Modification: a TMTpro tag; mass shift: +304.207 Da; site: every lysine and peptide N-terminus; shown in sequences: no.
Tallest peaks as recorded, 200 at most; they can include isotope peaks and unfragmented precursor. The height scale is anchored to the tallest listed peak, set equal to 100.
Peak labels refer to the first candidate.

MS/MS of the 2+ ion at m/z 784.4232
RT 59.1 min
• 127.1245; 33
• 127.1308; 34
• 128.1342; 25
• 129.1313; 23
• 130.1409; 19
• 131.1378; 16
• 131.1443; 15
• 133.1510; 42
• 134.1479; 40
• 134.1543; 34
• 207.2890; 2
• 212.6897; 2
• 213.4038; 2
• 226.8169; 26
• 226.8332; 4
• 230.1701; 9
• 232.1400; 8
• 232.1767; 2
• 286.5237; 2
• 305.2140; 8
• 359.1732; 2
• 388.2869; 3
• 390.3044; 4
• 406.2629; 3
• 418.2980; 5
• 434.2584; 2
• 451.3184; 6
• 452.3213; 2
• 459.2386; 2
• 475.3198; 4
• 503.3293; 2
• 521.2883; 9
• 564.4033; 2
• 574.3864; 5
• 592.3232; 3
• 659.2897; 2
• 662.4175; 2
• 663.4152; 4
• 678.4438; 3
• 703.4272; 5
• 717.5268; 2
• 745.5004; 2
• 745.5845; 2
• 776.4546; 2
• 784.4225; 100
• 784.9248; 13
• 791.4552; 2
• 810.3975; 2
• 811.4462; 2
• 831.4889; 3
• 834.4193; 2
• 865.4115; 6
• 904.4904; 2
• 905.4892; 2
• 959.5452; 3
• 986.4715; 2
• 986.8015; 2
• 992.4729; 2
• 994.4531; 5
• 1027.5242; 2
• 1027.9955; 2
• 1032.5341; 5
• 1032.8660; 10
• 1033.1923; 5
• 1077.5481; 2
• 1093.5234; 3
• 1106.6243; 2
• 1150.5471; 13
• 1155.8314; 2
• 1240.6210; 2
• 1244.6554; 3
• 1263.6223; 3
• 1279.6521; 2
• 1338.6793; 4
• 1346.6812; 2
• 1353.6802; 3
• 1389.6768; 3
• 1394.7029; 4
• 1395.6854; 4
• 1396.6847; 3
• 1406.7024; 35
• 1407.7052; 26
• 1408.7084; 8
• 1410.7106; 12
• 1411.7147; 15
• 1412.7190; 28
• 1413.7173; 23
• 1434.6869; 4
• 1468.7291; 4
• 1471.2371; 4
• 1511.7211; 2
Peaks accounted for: 232.14 = y2, 865.41 = y7, 994.45 = y8, 1093.52 = y9, 1150.55 = y10, 418.30 = b1, 475.32 = b2, 574.39 = b3, 703.43 = b4, 831.49 = b5, 959.55 = b6, 1106.62 = b7, 390.30 = a1, 784.42 = prec^2, 305.21 = whole tag, 127.12 = reporter ion, 127.13 = reporter ion, 128.13 = reporter ion, 129.13 = reporter ion, 130.14 = reporter ion, 131.14 = reporter ion, 131.14 = reporter ion, 133.15 = reporter ion, 134.15 = reporter ion, 134.15 = reporter ion, 784.92 = prec^2 iso1
Best hit: LGVEQQFTEGR
Confidence in the match: 99%
Modified residues: only the fixed ones
Error: -0.5 ppm
Share of listed intensity explained: 58%
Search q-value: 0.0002
Order not fixed by the main ion series: T8-E9, G10-R11

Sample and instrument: The peptides come from proteins digested with trypsin. Instrument | Orbitrap Fusion Lumos.